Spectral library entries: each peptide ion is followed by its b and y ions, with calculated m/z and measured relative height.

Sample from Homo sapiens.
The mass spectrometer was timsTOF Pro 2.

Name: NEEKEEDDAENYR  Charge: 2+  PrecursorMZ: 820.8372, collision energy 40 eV
(452.225 656) y3
(581.268 470) y4
(630.273 544) b5
(652.305 716) y5
(759.316 671) b6
(767.332 559) y6
(874.342 999) b7
(882.359 552) y7
(989.369 760) b8
(1011.401 745) y8
(1060.406 470) b9
(1140.444 738) y9
(1268.539 440) y10
(1397.582 641) y11

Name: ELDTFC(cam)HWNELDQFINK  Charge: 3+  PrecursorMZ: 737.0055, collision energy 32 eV
(243.134 728) b2
(261.156 651) y2
(358.161 599) b3
(521.308 425) y4
(649.367 722) y5
(722.354 909) y11^2
(764.394 380) y6
(802.370 831) y12^2
(875.904 999) y13^2
(877.478 470) y7
(918.388 516) b14^2
(926.428 464) y14^2
(983.941 612) y15^2
(1006.520 297) y8
(1040.483 780) y16^2
(1120.563 496) y9
(1203.489 567) b9

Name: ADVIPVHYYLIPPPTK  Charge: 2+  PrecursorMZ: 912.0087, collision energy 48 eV
(286.140 618) b3
(345.213 665) y3
(399.224 762) b4
(442.266 999) y4
(539.319 964) y5
(652.403 152) y6
(732.404 474) b7
(765.487 245) y7
(895.467 369) b8
(928.550 424) y8
(1058.531 257) b9
(1091.614 439) y9
(1171.615 202) b10
(1228.672 389) y10
(1284.699 136) b11
(1424.794 272) y12

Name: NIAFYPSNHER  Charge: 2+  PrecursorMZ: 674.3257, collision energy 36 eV
(299.171 151) b3
(441.220 330) y3
(446.240 190) b4
(555.263 139) y4
(609.303 109) b5
(642.295 260) y5
(739.348 999) y6
(902.411 225) y7
(1049.480 221) y8
(1120.517 42) y9

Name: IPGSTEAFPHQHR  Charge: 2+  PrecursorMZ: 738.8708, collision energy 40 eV
(312.178 645) y2
(440.236 427) y3
(577.295 623) y4
(674.348 645) y5
(821.417 618) y6
(892.454 999) y7
(1021.496 427) y8
(1122.544 477) y9
(1209.576 449) y10